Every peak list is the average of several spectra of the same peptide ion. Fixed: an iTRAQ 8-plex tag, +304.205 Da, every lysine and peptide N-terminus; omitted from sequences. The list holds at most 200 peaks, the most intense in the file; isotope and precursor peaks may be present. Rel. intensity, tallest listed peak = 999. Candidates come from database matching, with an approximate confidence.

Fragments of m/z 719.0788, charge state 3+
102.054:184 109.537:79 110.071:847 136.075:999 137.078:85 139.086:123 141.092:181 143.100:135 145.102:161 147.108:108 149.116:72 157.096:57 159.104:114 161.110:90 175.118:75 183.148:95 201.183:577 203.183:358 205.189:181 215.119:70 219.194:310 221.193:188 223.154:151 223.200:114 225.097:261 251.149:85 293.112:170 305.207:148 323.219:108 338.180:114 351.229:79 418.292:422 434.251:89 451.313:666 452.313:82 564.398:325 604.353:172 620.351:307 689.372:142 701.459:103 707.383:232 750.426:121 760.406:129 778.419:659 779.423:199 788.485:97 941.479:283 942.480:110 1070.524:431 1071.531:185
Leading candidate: LSDSAYEIALSHIK
Certainty: confident, 99%
Competing matches: none in contention
Modifications: only the fixed ones
Theoretical neutral mass: 2154.2146 Da
Backbone bonds with an ion: 10 of 13
Protein match: ATP-dependent zinc metalloprotease FTSH 2, chloroplastic (FTSH2, O80860)
Location: 625-638
Protein's organism: Arabidopsis thaliana
Order not fixed by the main ion series: S2-D3, I8-L10
Peaks accounted for: 102.05 immonium E, 110.07 immonium H, 136.08 immonium Y, 137.08 immonium Y 13C, 223.15 internal HI-28, 225.10 internal SH, 251.15 internal HI, 293.11 internal YE, 305.21 whole tag, 338.18 internal LSH, 351.23 y3^2+, 418.29 b1, 451.31 y1, 452.31 y1 13C, 564.40 y2, 620.35 b3, 689.37 b4-18, 701.46 y3, 707.38 b4, 750.43 a5, 760.41 b5-18, 778.42 b5, 779.42 b5 13C, 788.49 y4, 941.48 b6, 942.48 b6 13C, 1070.52 b7, 1071.53 b7 13C

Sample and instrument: organism=Arabidopsis thaliana. Dissociation method: HCD.